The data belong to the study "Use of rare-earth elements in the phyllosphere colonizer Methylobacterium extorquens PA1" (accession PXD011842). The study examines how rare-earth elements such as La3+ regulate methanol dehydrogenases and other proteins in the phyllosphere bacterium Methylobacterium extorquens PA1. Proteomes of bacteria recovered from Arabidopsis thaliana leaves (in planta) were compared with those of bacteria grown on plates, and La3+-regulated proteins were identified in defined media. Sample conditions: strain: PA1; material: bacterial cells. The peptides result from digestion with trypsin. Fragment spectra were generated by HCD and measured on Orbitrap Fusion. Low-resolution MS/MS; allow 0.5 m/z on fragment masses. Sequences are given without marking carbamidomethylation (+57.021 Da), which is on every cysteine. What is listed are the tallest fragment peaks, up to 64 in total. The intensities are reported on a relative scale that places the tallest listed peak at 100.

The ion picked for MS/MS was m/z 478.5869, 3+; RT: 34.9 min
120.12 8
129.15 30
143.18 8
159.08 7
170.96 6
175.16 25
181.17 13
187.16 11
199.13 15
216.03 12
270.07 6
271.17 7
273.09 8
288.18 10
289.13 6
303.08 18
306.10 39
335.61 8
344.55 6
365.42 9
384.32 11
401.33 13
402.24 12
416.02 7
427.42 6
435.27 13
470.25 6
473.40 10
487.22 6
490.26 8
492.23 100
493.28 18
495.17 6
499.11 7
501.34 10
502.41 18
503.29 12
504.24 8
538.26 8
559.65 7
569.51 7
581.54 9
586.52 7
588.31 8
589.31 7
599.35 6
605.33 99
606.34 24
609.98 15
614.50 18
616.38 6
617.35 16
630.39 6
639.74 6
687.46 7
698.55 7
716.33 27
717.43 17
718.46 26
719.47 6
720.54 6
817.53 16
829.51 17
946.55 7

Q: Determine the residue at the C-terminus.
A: That is arginine (R).

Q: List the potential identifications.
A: SQSGKEVILGEMR
Confidence: very high
Other possibilities: none

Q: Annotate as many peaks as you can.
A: 175.16 [y1], 306.10 [y2], 435.27 [y3], 492.23 [y4], 605.33 [y5], 718.46 [y6], 817.53 [y7], 946.55 [y8], 609.98 [y11++], 216.03 [b2], 303.08 [b3], 617.35 [b6], 716.33 [b7], 829.51 [b8], 630.39 [b12++], 288.18 [y2-H2O], 588.31 [y5-NH3], 199.13 [b2-NH3], 470.25 [b5-H2O], 599.35 [b6-H2O], 493.28 [y4 iso1], 606.34 [y5 iso1], 719.47 [y6 iso1]

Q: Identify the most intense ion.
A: Peak m/z 492.23 -> y4: the last 4 residues (GEMR), charge 1+.

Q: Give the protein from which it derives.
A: Crp/Fnr family transcriptional regulator (BK022_19890, A0A1S1P0Y5), residues 61 to 73.

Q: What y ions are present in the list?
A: y1, y2, y3, y4, y5, y6, y7, y8 and y11.

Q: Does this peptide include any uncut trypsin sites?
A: 1, C-terminal to K5.